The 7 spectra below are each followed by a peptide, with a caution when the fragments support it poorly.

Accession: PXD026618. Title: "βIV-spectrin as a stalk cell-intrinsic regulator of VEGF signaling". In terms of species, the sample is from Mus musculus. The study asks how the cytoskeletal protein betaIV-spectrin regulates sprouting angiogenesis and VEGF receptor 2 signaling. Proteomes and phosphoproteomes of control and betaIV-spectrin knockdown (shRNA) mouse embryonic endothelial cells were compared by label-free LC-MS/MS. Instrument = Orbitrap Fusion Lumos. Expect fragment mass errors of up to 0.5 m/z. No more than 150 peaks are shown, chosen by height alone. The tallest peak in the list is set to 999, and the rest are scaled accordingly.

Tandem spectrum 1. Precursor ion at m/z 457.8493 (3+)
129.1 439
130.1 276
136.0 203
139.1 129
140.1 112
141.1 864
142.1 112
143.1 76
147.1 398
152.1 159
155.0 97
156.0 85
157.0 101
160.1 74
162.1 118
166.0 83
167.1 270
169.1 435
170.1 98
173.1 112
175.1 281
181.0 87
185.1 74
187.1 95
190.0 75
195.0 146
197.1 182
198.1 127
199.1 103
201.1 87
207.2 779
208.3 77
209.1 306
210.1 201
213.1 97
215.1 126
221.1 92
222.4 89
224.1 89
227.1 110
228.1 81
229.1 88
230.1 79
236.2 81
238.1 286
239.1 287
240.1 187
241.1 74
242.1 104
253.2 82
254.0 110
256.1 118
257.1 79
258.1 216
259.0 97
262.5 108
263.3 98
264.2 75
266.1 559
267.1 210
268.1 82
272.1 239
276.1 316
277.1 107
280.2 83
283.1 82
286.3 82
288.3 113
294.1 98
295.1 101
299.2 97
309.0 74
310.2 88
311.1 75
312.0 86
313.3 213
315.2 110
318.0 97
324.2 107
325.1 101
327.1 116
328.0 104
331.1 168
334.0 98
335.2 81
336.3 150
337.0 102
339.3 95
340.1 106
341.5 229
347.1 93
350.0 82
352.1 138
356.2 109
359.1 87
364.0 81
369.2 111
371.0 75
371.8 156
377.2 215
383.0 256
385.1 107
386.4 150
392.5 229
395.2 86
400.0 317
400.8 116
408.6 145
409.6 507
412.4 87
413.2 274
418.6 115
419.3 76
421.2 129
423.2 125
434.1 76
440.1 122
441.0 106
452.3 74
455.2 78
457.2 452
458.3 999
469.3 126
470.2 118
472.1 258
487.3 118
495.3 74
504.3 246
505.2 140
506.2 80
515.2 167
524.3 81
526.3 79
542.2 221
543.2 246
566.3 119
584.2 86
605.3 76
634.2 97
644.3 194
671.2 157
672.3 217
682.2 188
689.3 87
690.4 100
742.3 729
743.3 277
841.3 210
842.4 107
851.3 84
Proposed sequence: S[+79.9663]VS[+79.9663]PVAEEHTR
Chance of being right: 99%
Mods: phosphorylation on S1 and phosphorylation on S3; Molecular formula: C50H84N16O25P2; Calculated mass: 1370.5269 Da; Error: -0.6 ppm; Source protein: PHD and RING finger domain-containing protein 1 (Phrf1, A6H619); Protein positions: 1043-1053
Annotation:
y1: 175.1
y2: 276.1
y3: 413.2
y3++: 207.2
y4: 542.2
y5: 671.2
y6: 742.3
y7: 841.3
b3: 434.1
b2-H3PO4: 169.1
a2: 239.1
y6 isotope: 743.3
y7 isotope: 842.4

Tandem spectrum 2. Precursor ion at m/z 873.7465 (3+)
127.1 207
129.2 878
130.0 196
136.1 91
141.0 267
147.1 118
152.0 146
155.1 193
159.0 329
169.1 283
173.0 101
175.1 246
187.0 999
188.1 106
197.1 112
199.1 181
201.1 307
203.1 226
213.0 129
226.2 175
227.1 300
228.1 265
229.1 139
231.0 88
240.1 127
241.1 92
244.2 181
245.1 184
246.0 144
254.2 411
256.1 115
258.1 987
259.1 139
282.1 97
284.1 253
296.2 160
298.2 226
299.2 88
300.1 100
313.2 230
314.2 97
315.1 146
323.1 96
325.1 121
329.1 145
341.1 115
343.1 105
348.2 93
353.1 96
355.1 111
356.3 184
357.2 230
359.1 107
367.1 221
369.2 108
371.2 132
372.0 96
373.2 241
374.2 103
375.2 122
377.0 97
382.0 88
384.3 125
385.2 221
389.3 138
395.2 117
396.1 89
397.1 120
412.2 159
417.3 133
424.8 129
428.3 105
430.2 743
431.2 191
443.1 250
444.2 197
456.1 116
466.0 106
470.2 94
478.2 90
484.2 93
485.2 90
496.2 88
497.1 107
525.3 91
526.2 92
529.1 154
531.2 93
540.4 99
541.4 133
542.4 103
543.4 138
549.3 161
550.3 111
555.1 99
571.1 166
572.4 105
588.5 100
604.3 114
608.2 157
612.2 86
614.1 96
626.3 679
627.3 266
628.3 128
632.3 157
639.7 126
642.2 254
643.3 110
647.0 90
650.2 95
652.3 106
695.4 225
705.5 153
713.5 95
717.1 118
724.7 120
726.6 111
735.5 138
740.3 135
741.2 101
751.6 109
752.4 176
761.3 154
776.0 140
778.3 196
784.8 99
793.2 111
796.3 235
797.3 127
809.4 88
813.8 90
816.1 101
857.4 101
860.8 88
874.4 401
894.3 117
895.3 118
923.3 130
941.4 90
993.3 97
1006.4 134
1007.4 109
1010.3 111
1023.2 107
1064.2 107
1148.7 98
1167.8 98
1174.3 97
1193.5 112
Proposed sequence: GEAMATVVKPEESPAEVTS[+79.9663]PVGPEK
Chance of being right: 95%
Mods: phosphorylation on S19; Molecular formula: C109H180N27O43PS; Calculated mass: 2618.2187 Da; Error: -0.4 ppm; Source protein: SR-related and CTD-associated factor 4 (Scaf4, Q7TSH6); Protein positions: 1149-1173
Annotation:
y1: 147.1
y3: 373.2
y4: 430.2
y6: 626.3
y11: 1193.5
b2: 187.0
b3: 258.1
b16++: 813.8
y1-H2O: 129.2
y4-H2O: 412.2
y7-H3PO4: 695.4
b2-H2O: 169.1
b3-H2O: 240.1
b4-H2O: 371.2
a2: 159.0
y4 isotope: 431.2
y6 isotope: 627.3

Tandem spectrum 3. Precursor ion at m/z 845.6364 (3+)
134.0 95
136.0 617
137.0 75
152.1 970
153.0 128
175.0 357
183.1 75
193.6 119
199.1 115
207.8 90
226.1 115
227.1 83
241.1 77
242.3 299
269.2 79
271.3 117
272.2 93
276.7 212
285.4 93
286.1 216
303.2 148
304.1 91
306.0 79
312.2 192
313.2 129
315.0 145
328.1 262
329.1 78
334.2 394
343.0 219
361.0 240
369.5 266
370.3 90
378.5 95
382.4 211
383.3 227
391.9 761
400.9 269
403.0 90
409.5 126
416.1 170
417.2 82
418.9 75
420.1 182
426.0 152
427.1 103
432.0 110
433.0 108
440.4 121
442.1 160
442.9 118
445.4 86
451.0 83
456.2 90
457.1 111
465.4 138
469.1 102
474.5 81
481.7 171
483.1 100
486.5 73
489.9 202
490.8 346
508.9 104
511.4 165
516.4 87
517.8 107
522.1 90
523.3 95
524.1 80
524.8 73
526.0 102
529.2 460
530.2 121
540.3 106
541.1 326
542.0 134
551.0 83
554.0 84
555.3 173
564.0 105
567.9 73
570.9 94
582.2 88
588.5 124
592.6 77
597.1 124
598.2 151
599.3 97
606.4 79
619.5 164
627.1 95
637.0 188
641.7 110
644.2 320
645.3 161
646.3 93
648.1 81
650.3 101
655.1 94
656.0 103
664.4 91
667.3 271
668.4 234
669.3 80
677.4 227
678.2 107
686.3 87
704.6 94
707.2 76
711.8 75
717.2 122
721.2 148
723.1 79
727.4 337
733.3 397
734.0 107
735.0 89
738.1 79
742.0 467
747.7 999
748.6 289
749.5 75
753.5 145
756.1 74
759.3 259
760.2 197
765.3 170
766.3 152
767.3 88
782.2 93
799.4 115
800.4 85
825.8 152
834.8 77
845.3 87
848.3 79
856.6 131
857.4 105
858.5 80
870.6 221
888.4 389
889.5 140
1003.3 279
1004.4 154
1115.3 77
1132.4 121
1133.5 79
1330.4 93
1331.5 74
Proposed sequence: RRTS[+79.9663]S[+79.9663]DDES[+79.9663]EEDEDDLLQR
Chance of being right: 65%
Other candidates: RRT[+79.9663]SS[+79.9663]DDES[+79.9663]EEDEDDLLQR 25%; RRT[+79.9663]S[+79.9663]SDDES[+79.9663]EEDEDDLLQR 5%
Source protein: U3 small nucleolar RNA-associated protein 18 homolog (Utp18, Q5SSI6); Protein positions: 198-216
Annotation (top candidate):
y1: 175.0
y2: 303.2
y2++: 152.1
y3: 416.1
y4: 529.2
y5: 644.2
y6: 759.3
y7: 888.4
y8: 1003.3
y9: 1132.4
b6++: 432.0
b8++: 554.0
y2-NH3: 286.1
y9-NH3: 1115.3
b4-H3PO4++: 242.3
b6-H3PO4++: 383.3
b9-H3PO4++: 588.5
y4 isotope: 530.2
y5 isotope: 645.3
y7 isotope: 889.5
y8 isotope: 1004.4
y9 isotope: 1133.5

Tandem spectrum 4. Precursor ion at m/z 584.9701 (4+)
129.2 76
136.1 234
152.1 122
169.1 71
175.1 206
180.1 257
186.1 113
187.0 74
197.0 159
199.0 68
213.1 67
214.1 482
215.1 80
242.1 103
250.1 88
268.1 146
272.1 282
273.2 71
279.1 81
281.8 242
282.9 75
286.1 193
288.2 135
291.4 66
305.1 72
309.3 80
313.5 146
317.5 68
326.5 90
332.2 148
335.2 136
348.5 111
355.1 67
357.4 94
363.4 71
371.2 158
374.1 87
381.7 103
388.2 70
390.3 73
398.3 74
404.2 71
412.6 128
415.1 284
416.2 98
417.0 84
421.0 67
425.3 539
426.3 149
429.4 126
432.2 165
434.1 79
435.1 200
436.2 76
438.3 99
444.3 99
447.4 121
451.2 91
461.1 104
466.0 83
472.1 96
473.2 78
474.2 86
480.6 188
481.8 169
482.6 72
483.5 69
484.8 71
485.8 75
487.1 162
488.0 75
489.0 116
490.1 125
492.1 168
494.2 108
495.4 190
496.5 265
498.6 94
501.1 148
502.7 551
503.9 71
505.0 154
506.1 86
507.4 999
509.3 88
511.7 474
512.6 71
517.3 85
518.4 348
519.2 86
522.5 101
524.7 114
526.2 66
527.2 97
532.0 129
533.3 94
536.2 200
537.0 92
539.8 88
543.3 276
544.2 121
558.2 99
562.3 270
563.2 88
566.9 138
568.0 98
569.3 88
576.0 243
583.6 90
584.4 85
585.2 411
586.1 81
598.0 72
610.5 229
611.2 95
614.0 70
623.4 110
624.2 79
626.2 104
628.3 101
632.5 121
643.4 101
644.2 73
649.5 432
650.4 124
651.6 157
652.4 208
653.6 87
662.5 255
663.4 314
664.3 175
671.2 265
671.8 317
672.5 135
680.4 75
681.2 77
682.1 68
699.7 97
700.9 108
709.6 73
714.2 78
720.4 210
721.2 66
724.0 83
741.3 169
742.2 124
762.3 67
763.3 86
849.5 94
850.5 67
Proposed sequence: REEQT[+79.9663]DTS[+79.9663]DGES[+79.9663]VTHHIR
Chance of being right: 70%
Other candidates: REEQT[+79.9663]DT[+79.9663]SDGES[+79.9663]VTHHIR 20%; REEQTDT[+79.9663]S[+79.9663]DGES[+79.9663]VTHHIR 5%
Source protein: Guanine nucleotide-binding protein-like 1 (Gnl1, P36916); Protein positions: 44-61
Annotation (top candidate):
y1: 175.1
y2: 288.2
y3: 425.3
y3++: 213.1
y4: 562.3
y5: 663.4
y9++: 558.2
b2: 286.1
b4: 543.3
b2-H2O: 268.1
b4-NH3: 526.2
a1: 129.2
y3 isotope: 426.3
b4 isotope: 544.2
y4 isotope: 563.2
y5 isotope: 664.3

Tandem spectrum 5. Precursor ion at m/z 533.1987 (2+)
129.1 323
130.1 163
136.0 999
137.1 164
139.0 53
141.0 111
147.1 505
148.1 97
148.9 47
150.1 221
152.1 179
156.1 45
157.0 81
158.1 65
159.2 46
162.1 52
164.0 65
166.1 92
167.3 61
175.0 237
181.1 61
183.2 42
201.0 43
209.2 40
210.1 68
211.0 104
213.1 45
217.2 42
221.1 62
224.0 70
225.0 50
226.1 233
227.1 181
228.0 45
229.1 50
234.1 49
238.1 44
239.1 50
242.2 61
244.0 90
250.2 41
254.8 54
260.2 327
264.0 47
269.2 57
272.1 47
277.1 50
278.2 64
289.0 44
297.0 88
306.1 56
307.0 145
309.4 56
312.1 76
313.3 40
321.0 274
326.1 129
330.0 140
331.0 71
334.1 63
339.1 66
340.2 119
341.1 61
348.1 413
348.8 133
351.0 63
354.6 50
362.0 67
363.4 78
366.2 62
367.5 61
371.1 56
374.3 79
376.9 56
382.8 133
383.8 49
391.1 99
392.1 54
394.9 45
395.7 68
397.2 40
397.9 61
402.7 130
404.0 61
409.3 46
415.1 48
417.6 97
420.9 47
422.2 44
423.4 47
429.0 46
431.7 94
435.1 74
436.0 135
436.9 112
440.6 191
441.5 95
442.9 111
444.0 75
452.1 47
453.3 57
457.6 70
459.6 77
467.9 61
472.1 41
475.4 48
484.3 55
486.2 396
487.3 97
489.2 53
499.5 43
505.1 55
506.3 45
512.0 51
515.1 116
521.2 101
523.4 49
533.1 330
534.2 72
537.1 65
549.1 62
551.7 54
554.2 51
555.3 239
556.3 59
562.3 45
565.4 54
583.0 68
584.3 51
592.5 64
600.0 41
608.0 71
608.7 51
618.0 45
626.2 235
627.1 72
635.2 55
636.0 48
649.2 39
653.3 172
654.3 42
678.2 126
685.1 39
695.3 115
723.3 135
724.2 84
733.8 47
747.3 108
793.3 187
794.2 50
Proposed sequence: SSS[+79.9663]AS[+79.9663]PELK
Chance of being right: 90%
Other candidates: SS[+79.9663]SAS[+79.9663]PELK 5%
Mods: phosphorylation on S3 and phosphorylation on S5; Molecular formula: C37H66N10O22P2; Calculated mass: 1064.3828 Da; Error: +0.0 ppm; Source protein: Serine/arginine repetitive matrix protein 2 (Srrm2, Q8BTI8); Protein positions: 1376-1384
Annotation (top candidate):
y2: 260.2
y4: 486.2
y5: 653.3
b2: 175.0
y1-H2O: 129.1
y5-H3PO4: 555.3
y7-H3PO4: 793.3
b2-H2O: 157.0
b3-H3PO4: 244.0
y1 or a2: 147.1
y4 isotope: 487.3
y5-H3PO4 isotope: 556.3
y5 isotope: 654.3
y7-H3PO4 isotope: 794.2

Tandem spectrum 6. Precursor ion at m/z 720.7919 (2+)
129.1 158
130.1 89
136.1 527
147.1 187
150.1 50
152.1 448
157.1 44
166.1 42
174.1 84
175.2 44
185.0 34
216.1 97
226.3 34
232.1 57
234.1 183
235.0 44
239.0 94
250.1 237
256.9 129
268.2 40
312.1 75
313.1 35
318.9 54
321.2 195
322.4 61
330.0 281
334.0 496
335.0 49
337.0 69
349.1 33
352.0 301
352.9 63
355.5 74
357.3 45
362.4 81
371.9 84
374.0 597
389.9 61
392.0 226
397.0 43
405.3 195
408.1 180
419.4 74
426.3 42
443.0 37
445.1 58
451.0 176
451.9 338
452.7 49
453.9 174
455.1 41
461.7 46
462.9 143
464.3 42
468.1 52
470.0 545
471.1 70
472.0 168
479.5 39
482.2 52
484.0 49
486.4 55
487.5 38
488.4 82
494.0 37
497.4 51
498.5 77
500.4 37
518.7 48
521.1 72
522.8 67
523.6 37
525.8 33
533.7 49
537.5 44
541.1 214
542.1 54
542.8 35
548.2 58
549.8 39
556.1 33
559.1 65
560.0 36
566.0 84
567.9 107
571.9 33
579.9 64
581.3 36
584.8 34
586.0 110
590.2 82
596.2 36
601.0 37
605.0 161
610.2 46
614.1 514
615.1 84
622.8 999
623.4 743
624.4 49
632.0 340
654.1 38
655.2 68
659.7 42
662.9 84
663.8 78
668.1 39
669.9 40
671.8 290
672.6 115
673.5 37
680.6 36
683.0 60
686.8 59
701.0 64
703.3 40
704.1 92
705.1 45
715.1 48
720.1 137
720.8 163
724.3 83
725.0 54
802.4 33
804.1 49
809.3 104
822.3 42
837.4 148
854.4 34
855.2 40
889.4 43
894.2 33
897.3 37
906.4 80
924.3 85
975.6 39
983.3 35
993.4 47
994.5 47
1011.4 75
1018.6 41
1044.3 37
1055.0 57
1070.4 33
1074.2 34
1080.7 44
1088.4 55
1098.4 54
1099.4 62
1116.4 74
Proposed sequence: RT[+79.9663]VSDNS[+79.9663]LSSSK
Chance of being right: 55%
Other candidates: RT[+79.9663]VS[+79.9663]DNSLSSSK 20%; RT[+79.9663]VSDNSLS[+79.9663]SSK 10%; RTVS[+79.9663]DNS[+79.9663]LSSSK 10%
Source protein: Formin-binding protein 1 (Fnbp1, Q80TY0); Protein positions: 293-304
Annotation (top candidate):
y1: 147.1
y2: 234.1
y4: 408.1
y2-H2O: 216.1
y6-H3PO4: 590.2
y7-H3PO4: 704.1
y9-H3PO4: 906.4
y9-H3PO4++: 453.9
b4-H3PO4: 426.3
b5-H3PO4: 541.1
b6-H3PO4: 655.2
b7-H3PO4: 822.3
a1 or y1-H2O: 129.1
y3 or b2-NH3: 321.2
precursor-H3PO4++: 671.8
b5-H3PO4 isotope: 542.1
y7-H3PO4 isotope: 705.1

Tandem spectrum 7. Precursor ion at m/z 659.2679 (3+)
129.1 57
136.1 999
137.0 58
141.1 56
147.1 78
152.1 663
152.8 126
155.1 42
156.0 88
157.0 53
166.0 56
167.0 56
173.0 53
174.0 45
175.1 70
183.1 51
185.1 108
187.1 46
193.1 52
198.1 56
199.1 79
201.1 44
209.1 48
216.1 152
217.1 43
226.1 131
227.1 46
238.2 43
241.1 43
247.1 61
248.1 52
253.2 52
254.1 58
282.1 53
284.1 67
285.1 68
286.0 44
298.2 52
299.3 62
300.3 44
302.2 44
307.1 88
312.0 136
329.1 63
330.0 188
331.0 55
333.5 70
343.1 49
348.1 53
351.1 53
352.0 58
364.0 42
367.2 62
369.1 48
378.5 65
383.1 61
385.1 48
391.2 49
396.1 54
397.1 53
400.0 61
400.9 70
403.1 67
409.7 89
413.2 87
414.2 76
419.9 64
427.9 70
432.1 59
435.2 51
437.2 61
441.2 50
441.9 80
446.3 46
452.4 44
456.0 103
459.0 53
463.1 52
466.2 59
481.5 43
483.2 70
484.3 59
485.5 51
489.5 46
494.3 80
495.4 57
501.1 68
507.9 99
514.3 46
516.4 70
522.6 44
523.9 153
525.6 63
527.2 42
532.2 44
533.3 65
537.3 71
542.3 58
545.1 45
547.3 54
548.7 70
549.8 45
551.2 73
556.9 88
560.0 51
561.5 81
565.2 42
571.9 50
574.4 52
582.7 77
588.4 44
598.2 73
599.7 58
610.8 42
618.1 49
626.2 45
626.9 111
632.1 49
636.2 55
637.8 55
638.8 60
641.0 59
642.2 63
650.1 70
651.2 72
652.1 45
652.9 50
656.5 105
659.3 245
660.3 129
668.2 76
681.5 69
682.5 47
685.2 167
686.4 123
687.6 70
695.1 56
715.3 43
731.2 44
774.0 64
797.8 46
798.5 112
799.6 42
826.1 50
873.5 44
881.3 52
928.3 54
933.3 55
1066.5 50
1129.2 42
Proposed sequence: TNS[+79.9663]PSIS[+79.9663]PSM[+15.9949]LSNAEHK
Chance of being right: 60%
Other candidates: TNS[+79.9663]PSISPS[+79.9663]M[+15.9949]LSNAEHK 25%; TNSPS[+79.9663]IS[+79.9663]PSM[+15.9949]LSNAEHK 5%
Source protein: Ataxin-2 (Atxn2, O70305); Protein positions: 830-846
Annotation (top candidate):
y1: 147.1
y3: 413.2
y5: 598.2
y6: 685.2
y7: 798.5
b2: 216.1
b3: 383.1
y12-H3PO4++: 656.5
b3-H3PO4: 285.1
precursor-H3PO4+++: 626.9
y7 isotope: 799.6